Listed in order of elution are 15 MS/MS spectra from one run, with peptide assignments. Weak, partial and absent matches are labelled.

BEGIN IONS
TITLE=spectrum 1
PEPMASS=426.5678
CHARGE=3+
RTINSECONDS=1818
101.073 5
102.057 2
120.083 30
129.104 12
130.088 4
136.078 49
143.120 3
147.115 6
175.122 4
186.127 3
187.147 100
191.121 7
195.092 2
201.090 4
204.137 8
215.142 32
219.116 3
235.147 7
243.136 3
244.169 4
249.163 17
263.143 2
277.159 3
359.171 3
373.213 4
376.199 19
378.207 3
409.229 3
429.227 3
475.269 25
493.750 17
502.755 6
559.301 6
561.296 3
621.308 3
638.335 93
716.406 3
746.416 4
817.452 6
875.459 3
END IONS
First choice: FAEITTNKPEK
Conf.: 85%
Matched intensity: 16%
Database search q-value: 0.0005
Peak assignments: {"120.083": "imm F", "129.104": "y1-18", "191.121": "a2", "147.115": "y1", "817.452": "y7", "130.088": "y1-17", "373.213": "y3", "219.116": "b2", "409.229": "y7^2", "716.406": "y6", "102.057": "imm E"}

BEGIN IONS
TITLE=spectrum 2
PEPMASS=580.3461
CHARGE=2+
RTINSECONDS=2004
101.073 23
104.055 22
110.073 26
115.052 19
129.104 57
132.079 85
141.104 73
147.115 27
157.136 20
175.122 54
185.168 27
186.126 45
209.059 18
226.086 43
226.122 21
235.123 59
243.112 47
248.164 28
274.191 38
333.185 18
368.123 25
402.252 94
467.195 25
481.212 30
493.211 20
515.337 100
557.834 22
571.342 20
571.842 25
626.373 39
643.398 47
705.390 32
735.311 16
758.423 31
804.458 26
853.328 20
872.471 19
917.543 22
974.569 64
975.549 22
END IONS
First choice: K[Carbamidomethyl]GLVSEIQTK
Conf.: 60%
Next best: [Carbamidomethyl]-KGLVSEIQTK (30%)
The doubt is over which residue is modified.
Peak assignments (first sequence): {"974.569": "y9", "129.104": "y1-18", "705.390": "y6", "248.164": "y2", "147.115": "y1", "804.458": "y7", "571.842": "parent-18^2 M+1", "101.073": "imm Q", "917.543": "y8", "226.122": "b2-17", "571.342": "parent-18^2"}

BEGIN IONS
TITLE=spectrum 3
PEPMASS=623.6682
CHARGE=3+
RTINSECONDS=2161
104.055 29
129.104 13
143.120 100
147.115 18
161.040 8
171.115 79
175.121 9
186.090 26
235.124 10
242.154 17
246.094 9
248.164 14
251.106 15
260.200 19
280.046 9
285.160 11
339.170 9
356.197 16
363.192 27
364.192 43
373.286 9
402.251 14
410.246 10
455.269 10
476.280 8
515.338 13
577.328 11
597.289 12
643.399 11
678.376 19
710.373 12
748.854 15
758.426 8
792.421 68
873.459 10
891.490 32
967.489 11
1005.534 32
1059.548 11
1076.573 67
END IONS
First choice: RYNYIPLNPHNPNQK with an M+1 precursor
Conf.: 30%
Peak assignments: {"147.115": "y1", "710.373": "b5", "597.289": "b4", "235.124": "y4-17^2"}

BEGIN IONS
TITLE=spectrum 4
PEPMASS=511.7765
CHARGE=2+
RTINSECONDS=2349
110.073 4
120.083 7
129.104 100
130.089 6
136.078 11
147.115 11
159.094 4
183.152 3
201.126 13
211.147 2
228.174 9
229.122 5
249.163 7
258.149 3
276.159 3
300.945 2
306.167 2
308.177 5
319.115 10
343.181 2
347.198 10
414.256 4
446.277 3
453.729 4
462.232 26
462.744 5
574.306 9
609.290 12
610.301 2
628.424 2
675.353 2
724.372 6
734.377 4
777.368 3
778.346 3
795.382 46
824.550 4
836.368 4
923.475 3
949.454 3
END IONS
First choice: VKWFN[Deamidated]AEK
Conf.: 98%
Matched intensity: 60%
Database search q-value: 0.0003
Peak assignments: {"129.104": "y1-18", "795.382": "y6", "147.115": "y1", "347.198": "y3", "228.174": "b2", "120.083": "imm F", "130.089": "y1-17", "453.729": "y7-17^2", "414.256": "b3", "159.094": "imm W", "923.475": "y7", "276.159": "y2", "258.149": "y2-18", "777.368": "y6-18", "778.346": "y6-17", "211.147": "b2-17"}

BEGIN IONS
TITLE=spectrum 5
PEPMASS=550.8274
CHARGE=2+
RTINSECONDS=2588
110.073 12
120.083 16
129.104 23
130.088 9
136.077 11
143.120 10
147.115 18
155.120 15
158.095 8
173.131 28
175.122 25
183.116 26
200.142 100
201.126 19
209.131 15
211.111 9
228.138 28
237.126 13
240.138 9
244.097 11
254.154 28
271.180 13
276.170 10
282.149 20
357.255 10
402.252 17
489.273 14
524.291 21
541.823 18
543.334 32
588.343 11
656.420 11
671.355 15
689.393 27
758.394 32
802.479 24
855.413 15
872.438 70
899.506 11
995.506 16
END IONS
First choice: KELWPIGTR with an M+1 precursor
Conf.: 60%
Next best: RGLQPFGGIR (5%)
The fragments do not clearly separate these candidates.
Peak assignments (first sequence): {"543.334": "y5", "175.122": "y1", "276.170": "y2", "240.138": "b2-18", "158.095": "y1-17"}

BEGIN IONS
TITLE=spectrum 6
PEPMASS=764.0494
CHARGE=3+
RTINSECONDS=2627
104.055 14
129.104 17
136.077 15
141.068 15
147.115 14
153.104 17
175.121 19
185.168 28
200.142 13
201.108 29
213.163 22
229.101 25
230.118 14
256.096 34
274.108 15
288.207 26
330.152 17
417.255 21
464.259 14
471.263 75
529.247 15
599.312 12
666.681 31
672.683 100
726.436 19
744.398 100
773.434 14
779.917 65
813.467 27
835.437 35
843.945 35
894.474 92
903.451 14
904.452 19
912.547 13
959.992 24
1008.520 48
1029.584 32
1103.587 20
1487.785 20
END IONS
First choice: ASDPMTQAPSTVSDKQLDELR with an M+1 precursor
Conf.: 90%
Matched intensity: 66%
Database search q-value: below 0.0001
Peak assignments: {"744.398": "y13^2", "672.683": "y18^3", "894.474": "y16^2", "779.917": "y14^2", "1008.520": "y18^2", "835.437": "y15-17^2", "843.945": "y15^2", "256.096": "b3-18", "201.108": "internal PM-28", "288.207": "y2", "229.101": "internal PM", "959.992": "y17^2", "417.255": "y3", "1103.587": "y9", "1487.785": "y13", "175.121": "y1", "330.152": "internal PMT", "529.247": "internal PMTQA", "274.108": "b3", "141.068": "b2-18", "230.118": "internal TQ", "104.055": "imm M"}

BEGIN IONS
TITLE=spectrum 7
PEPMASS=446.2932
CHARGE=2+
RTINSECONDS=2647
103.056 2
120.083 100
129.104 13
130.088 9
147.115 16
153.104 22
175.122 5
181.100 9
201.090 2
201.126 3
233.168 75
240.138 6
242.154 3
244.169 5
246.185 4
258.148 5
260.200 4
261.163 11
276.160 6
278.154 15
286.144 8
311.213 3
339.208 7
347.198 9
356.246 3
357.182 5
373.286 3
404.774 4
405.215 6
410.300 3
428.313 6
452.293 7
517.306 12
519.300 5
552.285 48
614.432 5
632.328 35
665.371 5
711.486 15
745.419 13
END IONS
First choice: T[Dehydrated]PPAAVLLK
Conf.: 90%
Matched intensity: 28%
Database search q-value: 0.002
Peak assignments: {"153.104": "a2", "147.115": "y1", "711.486": "y7", "278.154": "b3", "129.104": "y1-18", "181.100": "b2", "130.088": "y1-17", "339.208": "internal PAAV", "452.293": "internal PAAVL", "240.138": "internal PAA", "519.300": "b6", "614.432": "y6", "404.774": "y8^2", "260.200": "y2", "373.286": "y3", "356.246": "y7^2", "242.154": "internal AAV"}

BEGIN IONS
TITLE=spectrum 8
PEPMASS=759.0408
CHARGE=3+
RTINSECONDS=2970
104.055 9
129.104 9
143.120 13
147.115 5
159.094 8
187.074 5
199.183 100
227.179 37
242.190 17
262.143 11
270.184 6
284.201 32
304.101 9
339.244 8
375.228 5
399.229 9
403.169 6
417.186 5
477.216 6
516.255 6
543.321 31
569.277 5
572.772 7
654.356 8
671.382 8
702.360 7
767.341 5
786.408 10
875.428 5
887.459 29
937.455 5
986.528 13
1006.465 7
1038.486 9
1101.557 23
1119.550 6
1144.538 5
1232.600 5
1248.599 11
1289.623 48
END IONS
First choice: DAEGKEHWIAVN[Deamidated]GGFLETDGK with an M+1 precursor
Conf.: 75%
Peak assignments: {"1038.486": "y10", "129.104": "y1-18", "159.094": "imm W", "477.216": "b8^2", "1119.550": "y11-18", "147.115": "y1", "187.074": "b2", "767.341": "b7", "569.277": "b10^2"}

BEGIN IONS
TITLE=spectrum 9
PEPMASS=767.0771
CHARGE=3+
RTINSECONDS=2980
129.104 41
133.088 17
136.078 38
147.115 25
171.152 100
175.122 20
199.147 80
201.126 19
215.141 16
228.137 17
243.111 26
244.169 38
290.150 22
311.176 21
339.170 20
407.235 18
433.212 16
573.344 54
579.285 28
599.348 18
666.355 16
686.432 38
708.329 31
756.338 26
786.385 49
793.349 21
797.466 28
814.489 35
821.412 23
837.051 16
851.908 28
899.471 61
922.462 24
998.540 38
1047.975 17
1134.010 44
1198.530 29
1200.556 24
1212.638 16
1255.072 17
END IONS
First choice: DLKEINNLDSDN[Deamidated]IQIGQQLK
Conf.: 25%
Next best: DLKEINN[Deamidated]LDSDNIQIGQQLK (25%); DLKEIN[Deamidated]NLDSDNIQIGQQLK (20%); DLKEINNLDSDNIQIGQQLK with an M+1 precursor (10%)
Peak assignments (first sequence): {"573.344": "y5", "129.104": "y1-18", "686.432": "y6", "814.489": "y7", "797.466": "y7-17", "147.115": "y1", "201.126": "a2", "599.348": "b5"}

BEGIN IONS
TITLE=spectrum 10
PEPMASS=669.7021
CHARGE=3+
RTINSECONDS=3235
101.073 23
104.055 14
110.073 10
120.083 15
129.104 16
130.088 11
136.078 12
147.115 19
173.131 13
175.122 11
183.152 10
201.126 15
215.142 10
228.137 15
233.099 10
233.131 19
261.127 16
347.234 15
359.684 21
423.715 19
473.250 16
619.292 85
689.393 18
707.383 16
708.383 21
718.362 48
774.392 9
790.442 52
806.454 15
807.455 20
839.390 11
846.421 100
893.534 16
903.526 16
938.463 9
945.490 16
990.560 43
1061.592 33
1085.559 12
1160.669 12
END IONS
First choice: RAEFDVQVASLTNDITVK with an M+1 precursor
Conf.: 99%
Matched intensity: 75%
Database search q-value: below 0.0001
Peak assignments: {"846.421": "b7", "619.292": "b5", "790.442": "y7", "718.362": "b6", "990.560": "y9", "1061.592": "y10", "101.073": "imm Q", "359.684": "b6^2", "423.715": "b7^2", "147.115": "y1", "689.393": "y6", "903.526": "y8", "129.104": "y1-18", "473.250": "b8^2", "945.490": "b8", "120.083": "imm F", "228.137": "internal VQ", "347.234": "y3", "201.126": "internal SL", "173.131": "internal SL-28", "1085.559": "b10-18", "1160.669": "y11", "130.088": "y1-17", "215.142": "internal LT"}

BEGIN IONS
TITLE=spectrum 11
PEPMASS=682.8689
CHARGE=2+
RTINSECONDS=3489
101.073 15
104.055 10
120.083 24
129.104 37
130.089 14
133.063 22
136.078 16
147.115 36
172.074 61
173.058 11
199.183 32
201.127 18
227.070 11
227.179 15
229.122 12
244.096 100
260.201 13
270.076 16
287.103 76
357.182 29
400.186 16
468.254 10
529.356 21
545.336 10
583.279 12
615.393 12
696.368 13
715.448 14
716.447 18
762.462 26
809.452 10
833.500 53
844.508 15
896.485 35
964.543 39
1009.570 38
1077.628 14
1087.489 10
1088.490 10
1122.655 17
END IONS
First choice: NGDLMAFNQLLK with an M+1 precursor
Conf.: 99%
Matched intensity: 57%
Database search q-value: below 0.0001
Peak assignments: {"287.103": "b3", "172.074": "b2", "833.500": "y7", "964.543": "y8", "129.104": "y1-18", "147.115": "y1", "199.183": "internal LL-28", "762.462": "y6", "120.083": "imm F", "201.127": "internal DL-28", "270.076": "b3-17", "400.186": "b4", "101.073": "imm Q", "227.179": "internal LL", "130.089": "y1-17", "1077.628": "y9", "260.201": "y2", "229.122": "internal DL", "615.393": "y5", "173.058": "internal GD", "104.055": "imm M"}

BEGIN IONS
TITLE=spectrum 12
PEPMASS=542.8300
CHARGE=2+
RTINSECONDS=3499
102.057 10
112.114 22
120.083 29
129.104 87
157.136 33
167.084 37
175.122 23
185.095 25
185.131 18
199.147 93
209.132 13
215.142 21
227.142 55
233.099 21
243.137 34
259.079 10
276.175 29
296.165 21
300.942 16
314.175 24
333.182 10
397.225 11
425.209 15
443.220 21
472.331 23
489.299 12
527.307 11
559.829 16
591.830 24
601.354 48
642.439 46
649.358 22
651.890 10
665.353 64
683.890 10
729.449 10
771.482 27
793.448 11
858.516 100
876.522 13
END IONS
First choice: [Delta:H(2)C(2)]-LSSEVAAILR
Conf.: 85%
Matched intensity: 48%
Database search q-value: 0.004
Peak assignments: {"858.516": "y8", "199.147": "a2", "227.142": "b2", "642.439": "y6", "157.136": "internal AI-28", "771.482": "y7", "314.175": "b3", "472.331": "y4", "175.122": "y1", "112.114": "a1", "443.220": "b4", "296.165": "b3-18", "185.131": "internal AI", "425.209": "b4-18", "209.132": "b2-18", "102.057": "imm E"}

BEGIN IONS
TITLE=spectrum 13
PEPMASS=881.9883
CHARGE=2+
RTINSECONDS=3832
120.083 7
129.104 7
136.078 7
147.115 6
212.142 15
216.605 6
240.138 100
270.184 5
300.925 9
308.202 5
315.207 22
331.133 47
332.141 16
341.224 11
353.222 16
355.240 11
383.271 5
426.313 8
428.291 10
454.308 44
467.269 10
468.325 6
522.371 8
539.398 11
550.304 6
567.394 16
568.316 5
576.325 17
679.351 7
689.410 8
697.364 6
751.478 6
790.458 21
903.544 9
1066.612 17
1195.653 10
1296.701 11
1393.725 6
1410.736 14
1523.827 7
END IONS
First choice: [Delta:H(2)C(2)]-VNINTEYITLGQMLK
Conf.: 85%
Matched intensity: 55%
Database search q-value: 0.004
Peak assignments: {"240.138": "b2", "790.458": "y7", "576.325": "y5", "1066.612": "y9", "353.222": "b3", "212.142": "a2", "1410.736": "y12", "1296.701": "y11", "467.269": "b4", "1195.653": "y10", "903.544": "y8", "689.410": "y6", "129.104": "y1-18", "1523.827": "y13", "679.351": "b6-18", "136.078": "imm Y", "147.115": "y1", "550.304": "b5-18", "1393.725": "y12-17", "697.364": "b6", "568.316": "b5"}

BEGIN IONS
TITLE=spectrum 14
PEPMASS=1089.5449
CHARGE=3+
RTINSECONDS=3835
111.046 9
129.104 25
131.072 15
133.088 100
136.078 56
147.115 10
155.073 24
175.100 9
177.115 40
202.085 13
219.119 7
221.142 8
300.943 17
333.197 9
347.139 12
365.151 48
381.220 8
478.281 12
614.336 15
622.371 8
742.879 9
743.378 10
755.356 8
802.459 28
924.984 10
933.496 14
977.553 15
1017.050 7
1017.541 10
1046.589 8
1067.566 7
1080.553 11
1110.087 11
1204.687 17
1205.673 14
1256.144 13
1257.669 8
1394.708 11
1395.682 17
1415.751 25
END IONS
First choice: NSYINYYEWALSM[Oxidation]AKPGAMIVADNTLWK with an M+1 precursor
Conf.: 85%
Matched intensity: 36%
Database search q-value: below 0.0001
Peak assignments: {"136.078": "imm Y", "365.151": "b3", "1415.751": "y13", "129.104": "y1-18", "202.085": "b2", "1256.144": "y22^2", "347.139": "b3-18", "1394.708": "y24^2", "1110.087": "y20^2", "147.115": "y1", "924.984": "y17^2", "333.197": "y2", "1017.050": "y19^2"}

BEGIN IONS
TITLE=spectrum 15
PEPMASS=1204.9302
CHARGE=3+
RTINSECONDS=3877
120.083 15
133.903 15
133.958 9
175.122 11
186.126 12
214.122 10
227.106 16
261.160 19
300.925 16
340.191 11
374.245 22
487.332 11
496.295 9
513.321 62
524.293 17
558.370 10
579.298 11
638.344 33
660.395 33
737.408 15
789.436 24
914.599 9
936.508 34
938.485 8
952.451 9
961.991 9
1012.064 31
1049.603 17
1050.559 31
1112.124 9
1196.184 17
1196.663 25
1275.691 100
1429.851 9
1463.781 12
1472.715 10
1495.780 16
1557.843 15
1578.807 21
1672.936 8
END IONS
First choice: NVVEHPNFISGN[Deamidated]YNTSFIDSTPELFEFPQLR
Conf.: 60%
Next best: NVVEHPNFISGNYN[Deamidated]TSFIDSTPELFEFPQLR (15%)
The doubt is over which residue is modified.
Peak assignments (first sequence): {"1275.691": "y10", "513.321": "y4", "936.508": "y7", "638.344": "y10^2", "660.395": "y5", "1050.559": "b9", "789.436": "y6", "1578.807": "y13", "1049.603": "y8", "227.106": "internal PE", "120.083": "imm F", "1463.781": "y12", "186.126": "a2", "340.191": "internal PEL", "579.298": "b5", "175.122": "y1", "214.122": "b2", "1472.715": "b13", "496.295": "y4-17", "952.451": "b17-18^2"}

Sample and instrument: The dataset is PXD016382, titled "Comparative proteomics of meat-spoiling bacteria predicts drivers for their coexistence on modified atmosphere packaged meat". Conditions of this sample: material: bacterial cells; medium: meat simulation medium; time: exponential growth phase. Peptides were generated by digestion with trypsin. Fragment spectra were generated by HCD and measured on Q Exactive HF-X.